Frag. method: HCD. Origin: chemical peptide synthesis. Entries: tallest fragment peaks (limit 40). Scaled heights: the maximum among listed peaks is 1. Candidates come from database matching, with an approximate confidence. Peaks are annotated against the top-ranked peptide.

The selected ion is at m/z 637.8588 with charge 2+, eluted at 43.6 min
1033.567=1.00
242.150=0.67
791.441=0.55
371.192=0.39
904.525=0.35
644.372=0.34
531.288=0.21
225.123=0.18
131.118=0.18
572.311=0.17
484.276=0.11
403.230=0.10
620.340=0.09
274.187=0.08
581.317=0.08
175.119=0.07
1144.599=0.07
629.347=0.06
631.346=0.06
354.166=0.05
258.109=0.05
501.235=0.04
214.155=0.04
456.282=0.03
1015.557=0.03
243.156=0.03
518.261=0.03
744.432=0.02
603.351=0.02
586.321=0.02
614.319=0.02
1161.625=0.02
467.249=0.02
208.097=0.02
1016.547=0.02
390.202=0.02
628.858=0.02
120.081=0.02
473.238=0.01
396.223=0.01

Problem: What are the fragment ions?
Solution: 175.119 y_1 +R, 274.187 y_2 +V, 403.230 y_3 +E, 531.288 y_4 +Q, 644.372 y_5 +L, 791.441 y_6 +F, 396.223 y_6++, 904.525 y_7 +L, 1033.567 y_8 +E, 1161.625 y_9 +Q, 581.317 y_9++, 242.150 b_2 +LQ, 371.192 b_3 +E, 484.276 b_4 +L, 631.346 b_5 +F, 744.432 b_6 +L, 1015.557 y_8-H2O, 1016.547 y_8-NH3, 1144.599 y_9-NH3, 572.311 y_9-H2O++, 225.123 b_2-NH3, 354.166 b_3-NH3, 467.249 b_4-NH3, 614.319 b_5-NH3, 214.155 a_2, 456.282 a_4, 603.351 a_5, 628.858 p-H2O++, 629.347 p-NH3++, 258.109 QE internal, 390.202 ELF internal, 518.261 QELF internal, 120.081 F immonium

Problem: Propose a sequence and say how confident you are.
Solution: LQELFLQEVR
Confidence in the match: firm, 99%

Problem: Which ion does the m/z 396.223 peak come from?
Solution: The peak at m/z 396.223 is y_6++: the last 6 residues (FLQEVR), charge 2+.

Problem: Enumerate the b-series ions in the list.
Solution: b2, b3, b4, b5 and b6.

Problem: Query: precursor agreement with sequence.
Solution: The theoretical value, m/z 637.8588, yields a relative error of 0.0 ppm.